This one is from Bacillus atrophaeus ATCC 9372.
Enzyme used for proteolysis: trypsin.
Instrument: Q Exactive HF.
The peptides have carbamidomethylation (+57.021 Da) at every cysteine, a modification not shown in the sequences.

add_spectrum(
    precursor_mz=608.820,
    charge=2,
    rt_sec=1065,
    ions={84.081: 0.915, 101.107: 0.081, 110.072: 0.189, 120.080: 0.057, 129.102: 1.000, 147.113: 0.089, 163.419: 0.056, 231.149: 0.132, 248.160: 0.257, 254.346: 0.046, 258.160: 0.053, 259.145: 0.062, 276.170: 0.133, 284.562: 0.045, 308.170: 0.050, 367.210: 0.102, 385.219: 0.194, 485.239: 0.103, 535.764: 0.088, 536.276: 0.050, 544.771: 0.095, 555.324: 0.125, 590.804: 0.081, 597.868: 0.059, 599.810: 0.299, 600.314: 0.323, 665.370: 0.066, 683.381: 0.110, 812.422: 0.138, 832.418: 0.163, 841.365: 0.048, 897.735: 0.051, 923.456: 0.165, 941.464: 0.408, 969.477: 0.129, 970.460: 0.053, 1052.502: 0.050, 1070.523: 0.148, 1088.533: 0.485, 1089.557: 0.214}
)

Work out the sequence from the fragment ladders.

The precursor appears at m/z 608.820 with charge 2+; its neutral mass is 1215.625 Da.

The y ions, taken from the C-terminus, build up from water plus a proton (19.018):
y1 147.113: +128.095 = K
y2 248.160: +101.047 = T
y3 385.219: +137.059 = H
y5 555.324: +170.105 = a gap that could be A + V, or G + L/I
y6 683.381: +128.057 = Q
y7 812.422: +129.041 = E
y8 941.464: +129.042 = E
y9 1088.533: +147.069 = F
Final y -> MH+: 128.10 = K

Reading the b ions from the N-terminus, with a proton (1.007) as the start:
b2 276.170: +275.163 = a gap that could be F + K
b 832.418: +556.248 = an open gap
b 969.477: +137.059 = H
b 1070.523: +101.046 = T
Remaining mass between the last b ion and MH+ - H2O: 128.10 = K

Result: KFEEQ<170.105>HTK, incomplete where a mass is shown.

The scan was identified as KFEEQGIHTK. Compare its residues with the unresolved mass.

GI accounts for the 170.105 gap (calc. 170.106).
Total: 1215.625 Da calculated, 1215.625 Da from the precursor.

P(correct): 99%
Explained peaks: 84.081 -> immonium K-NH3, 101.107 -> a1, 110.072 -> immonium H, 120.080 -> immonium F, 129.102 -> y1-H2O, 147.113 -> y1, 248.160 -> y2, 258.160 -> b2-H2O, 259.145 -> b2-NH3, 276.170 -> b2, 308.170 -> int. GIH, 367.210 -> y3-H2O, 385.219 -> y3, 485.239 -> b8++, 535.764 -> b9++, 544.771 -> y9++, 555.324 -> y5, 599.810 -> parent-H2O++, 600.314 -> parent-H2O++ 13C, 665.370 -> y6-H2O, 683.381 -> y6, 812.422 -> y7, 832.418 -> b7, 923.456 -> y8-H2O, 941.464 -> y8, 969.477 -> b8, 1070.523 -> b9, 1088.533 -> y9